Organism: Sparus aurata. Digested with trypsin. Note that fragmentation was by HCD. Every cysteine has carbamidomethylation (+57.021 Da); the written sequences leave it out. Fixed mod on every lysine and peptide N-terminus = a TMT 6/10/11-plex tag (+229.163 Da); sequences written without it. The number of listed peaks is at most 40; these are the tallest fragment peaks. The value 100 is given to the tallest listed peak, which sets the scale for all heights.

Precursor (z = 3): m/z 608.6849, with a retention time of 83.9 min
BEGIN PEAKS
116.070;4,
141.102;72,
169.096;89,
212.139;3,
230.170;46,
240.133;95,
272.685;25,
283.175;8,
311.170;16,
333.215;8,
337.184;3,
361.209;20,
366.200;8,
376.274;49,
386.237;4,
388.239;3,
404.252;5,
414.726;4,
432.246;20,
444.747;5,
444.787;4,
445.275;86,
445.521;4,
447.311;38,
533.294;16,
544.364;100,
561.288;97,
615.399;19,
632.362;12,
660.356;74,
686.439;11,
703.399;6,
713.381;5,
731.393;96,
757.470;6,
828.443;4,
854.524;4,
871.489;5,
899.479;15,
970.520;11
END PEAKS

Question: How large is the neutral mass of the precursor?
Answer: (m/z − 1.00728) × 3 = 1823.033 Da.

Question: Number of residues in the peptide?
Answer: 15 residues long.

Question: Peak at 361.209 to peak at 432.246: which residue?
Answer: That is a gap of 71.037, so it matches alanine (A) (residue mass 71.037).

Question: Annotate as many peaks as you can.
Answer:
y1 +K: 376.274
y2 +A: 447.311
y3 +P: 544.364
y3^2+: 272.685
y4 +A: 615.399
y5 +A: 686.439
y6 +A: 757.470
y7 +P: 854.524
b1 +M: 361.209
b2 +A: 432.246
b3 +E: 561.288
b4 +V: 660.356
b5 +A: 731.393
b6 +P: 828.443
b7 +A: 899.479
b8 +A: 970.520
b5-H2O: 713.381
a1: 333.215
a2: 404.252
a3: 533.294
a4: 632.362
a5: 703.399
a7: 871.489
internal AP-CO: 141.102
internal AP: 169.096
internal APA: 240.133
internal APAA: 311.170
internal PAAP: 337.184
cleaved tag: 230.170

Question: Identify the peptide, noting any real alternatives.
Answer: MAEVAPAAPAAAPAK
Reliability: 99%

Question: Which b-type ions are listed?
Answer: b1, b2, b3, b4, b5, b6, b7 and b8.

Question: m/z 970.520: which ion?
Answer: Assignment for m/z 970.520: b8, i.e. the first 8 residues (MAEVAPAA), charge 1+.